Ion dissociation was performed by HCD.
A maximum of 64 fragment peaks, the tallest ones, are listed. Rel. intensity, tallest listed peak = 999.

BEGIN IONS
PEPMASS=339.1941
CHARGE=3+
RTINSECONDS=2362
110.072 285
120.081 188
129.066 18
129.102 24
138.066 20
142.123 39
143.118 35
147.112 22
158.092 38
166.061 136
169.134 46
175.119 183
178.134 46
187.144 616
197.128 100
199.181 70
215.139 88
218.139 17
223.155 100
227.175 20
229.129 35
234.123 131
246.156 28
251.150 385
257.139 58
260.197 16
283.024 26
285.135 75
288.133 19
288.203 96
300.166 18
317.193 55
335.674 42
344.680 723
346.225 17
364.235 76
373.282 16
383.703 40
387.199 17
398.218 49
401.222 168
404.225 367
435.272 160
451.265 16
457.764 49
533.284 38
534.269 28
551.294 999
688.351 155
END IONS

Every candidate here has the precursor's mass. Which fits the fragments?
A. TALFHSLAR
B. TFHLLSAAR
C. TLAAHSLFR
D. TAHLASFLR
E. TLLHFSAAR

(E)
The b and y ion matches total 3 for A, 5 for B, 6 for C, 5 for D and 10 for E.

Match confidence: high
Peak assignments: 175.119 (y1+); 246.156 (y2+); 317.193 (y3+); 404.225 (y4+); 551.294 (y5+); 688.351 (y6+); 344.680 (y6++); 401.222 (y7++); 457.764 (y8++); 215.139 (b2+); 158.092 (y1-NH3+); 229.129 (y2-NH3+); 300.166 (y3-NH3+); 387.199 (y4-NH3+); 533.284 (y5-H2O+); 534.269 (y5-NH3+); 335.674 (y6-H2O++); 197.128 (b2-H2O+); 187.144 (a2+); 199.181 (internal LL-CO); 223.155 (internal LH-CO); 227.175 (internal LL); 251.150 (internal LH); 257.139 (internal HF-CO); 285.135 (internal HF); 364.235 (internal LLH); 398.218 (internal LHF); 110.072 (H immonium); 120.081 (F immonium)